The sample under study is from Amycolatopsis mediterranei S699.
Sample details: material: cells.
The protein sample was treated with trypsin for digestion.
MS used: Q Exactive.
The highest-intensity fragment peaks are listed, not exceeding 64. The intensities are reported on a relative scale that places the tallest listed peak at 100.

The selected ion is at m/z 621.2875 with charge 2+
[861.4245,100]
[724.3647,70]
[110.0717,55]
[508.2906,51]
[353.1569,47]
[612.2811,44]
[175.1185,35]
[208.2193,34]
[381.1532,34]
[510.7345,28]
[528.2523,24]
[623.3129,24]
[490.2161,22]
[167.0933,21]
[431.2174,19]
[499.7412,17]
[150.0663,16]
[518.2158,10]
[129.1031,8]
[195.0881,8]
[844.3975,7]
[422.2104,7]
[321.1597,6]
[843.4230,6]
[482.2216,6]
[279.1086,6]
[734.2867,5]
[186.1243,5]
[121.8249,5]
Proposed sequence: GEGHHTDAVYR [0.99]
Mods: none; Formula: C52H76N18O18; Bond coverage: 7 of 10; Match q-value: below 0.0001; Protein: Methyltransferase domain-containing protein (RAM_06735, A0A9R0U6Q4); Taxon: Amycolatopsis mediterranei; Precursor neutral mass: 1240.560 Da
Ions assigned: 175.1185: y1 | 508.2906: y4 | 623.3129: y5 | 724.3647: y6 | 861.4245: y7 | 431.2174: y7^2+ | 499.7412: y8^2+ | 528.2523: y9^2+ | 381.1532: b4 | 518.2158: b5 | 734.2867: b7 | 321.1597: y2-NH3 | 843.4230: y7-H2O | 844.3975: y7-NH3 | 422.2104: y7-H2O^2+ | 353.1569: a4 | 490.2161: a5 | 612.2811: p-H2O^2+ | 167.0933: internal GH-CO | 195.0881: internal GH | 110.0717: immonium H